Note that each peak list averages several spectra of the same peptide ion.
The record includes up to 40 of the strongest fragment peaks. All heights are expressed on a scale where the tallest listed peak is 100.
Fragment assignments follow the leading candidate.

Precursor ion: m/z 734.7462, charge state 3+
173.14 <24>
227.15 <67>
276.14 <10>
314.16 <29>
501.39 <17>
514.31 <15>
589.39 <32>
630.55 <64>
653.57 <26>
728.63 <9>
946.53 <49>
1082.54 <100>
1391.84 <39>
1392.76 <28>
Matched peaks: 589.39 -> y7, 1082.54 -> y12, 1391.84 -> y15 +PLV, 630.55 -> y20^3, 227.15 -> b2 +LL, 314.16 -> b3 +S, 514.31 -> y6-H2O, 653.57 -> y21-H2O^3, 728.63 -> prec-H2O^3, 1392.76 -> y15 M+1
Plausible peptides:
1. LLSPTLDAPLVHGVISGAASAGR, probability 60%
2. anything else, probability 40%

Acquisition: Species of origin: Zea mays. The peptide ions were fragmented by HCD. MS2 resolution: low (0.5 m/z tolerance).